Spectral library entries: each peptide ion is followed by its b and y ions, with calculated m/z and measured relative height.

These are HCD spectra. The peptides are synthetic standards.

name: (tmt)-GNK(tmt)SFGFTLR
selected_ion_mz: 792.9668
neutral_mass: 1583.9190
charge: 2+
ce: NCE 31
Mz: [175.119,287.192,288.203,389.251,401.235,496.800,592.853,593.341,598.845,649.369,649.875,705.911,740.409,758.492,827.441,845.525,992.593,1049.614,1196.683,1297.730,1298.742,1410.815]
intensity: [100,8,11,5,6,6,8,15,20,31,30,29,11,6,14,11,8,7,7,22,13,55]
label: ["y1","b1","y2","y3","b2","b5^2","y8^2","y5","b7^2","b8^2","y9^2","b9^2","y6","b3","y7","b4","b5","b6","b7","b8","y9","b9"]

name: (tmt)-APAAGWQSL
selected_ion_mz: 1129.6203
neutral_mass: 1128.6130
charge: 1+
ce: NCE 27
Mz: [301.207,347.193,398.260,469.297,533.272,540.334,597.356,661.330,783.435,829.420,911.494,998.526]
intensity: [39,2,2,23,2,36,20,3,39,100,43,23]
label: ["b1","y3","b2","b3","y4","b4","b5","y6","b6","y8","b7","b8"]

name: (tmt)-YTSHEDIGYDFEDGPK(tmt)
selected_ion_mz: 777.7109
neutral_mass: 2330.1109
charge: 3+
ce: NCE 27
Mz: [237.168,359.690,376.276,424.211,461.248,473.328,481.724,494.281,530.350,538.267,566.777,581.313,628.803,645.377,648.309,705.822,718.372,774.419,779.357,843.878,847.415,901.391,921.488,929.902,962.442,1036.515,1075.526,1132.547,1199.578,1256.600,1295.611]
intensity: [2,8,8,10,1,27,100,2,65,30,53,6,1,39,12,61,7,24,11,12,5,11,18,4,9,14,5,3,3,9,1]
label: ["y2^2","b4^2","y1","b5^2","y6^2","y2","b6^2","b2","y3","b7^2","b8^2","b3","y9^2","y4","b9^2","b10^2","b4","y5","b11^2","b12^2","b5","b13^2","y6","b14^2","b6","y7","b7","b8","y8","y9","b9"]

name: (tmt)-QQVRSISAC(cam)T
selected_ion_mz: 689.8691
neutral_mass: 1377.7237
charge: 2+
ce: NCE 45
Mz: [120.066,280.096,351.133,358.229,414.748,438.165,471.290,486.287,514.806,550.325,585.356,630.340,741.457,828.489,893.451,1021.510,1028.605]
intensity: [11,35,1,57,13,2,5,100,17,6,56,5,6,5,6,10,5]
label: ["y1","y2","y3","b1","b5^2","y4","b6^2","b2","b7^2","b8^2","b3","b9^2","b4","b5","y8","y9","b7"]

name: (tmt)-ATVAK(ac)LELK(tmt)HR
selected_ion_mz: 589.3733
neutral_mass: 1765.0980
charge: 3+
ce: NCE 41
Mz: [175.119,301.207,312.178,335.222,371.737,391.764,402.255,456.285,501.323,512.827,572.361,597.880,633.398,669.436,682.932,727.971,733.456,742.466,782.520,796.500,855.550,911.562,984.593,1024.646,1097.677,1194.752,1265.789]
intensity: [100,37,18,3,8,21,45,2,41,5,49,6,13,8,11,16,18,47,19,16,15,13,20,16,6,9,17]
label: ["y1","b1","y2","y3^2","b5^2","y4^2","b2","y5^2","b3","y6^2","b4","y7^2","y8^2","y3","y9^2","b9^2","y10^2","b5","y4","b10^2","b6","y5","b7","y6","b8","y7","y8"]

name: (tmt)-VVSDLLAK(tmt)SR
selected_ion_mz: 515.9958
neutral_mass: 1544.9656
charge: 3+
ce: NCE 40
Mz: [175.119,262.151,329.239,345.727,402.269,428.307,458.811,515.339,516.324,559.840,609.374,619.409,630.366,642.918,686.434,690.446,743.450,803.530,856.534,916.614,1118.673,1217.741]
intensity: [11,3,11,2,2,6,46,7,100,3,10,1,36,3,5,3,9,2,2,1,2,1]
label: ["y1","y2","b1","y4^2","y5^2","b2","y6^2","b3","y7^2","y8^2","y9^2","y3","b4","b8^2","b9^2","y4","b5","y5","b6","y6","y8","y9"]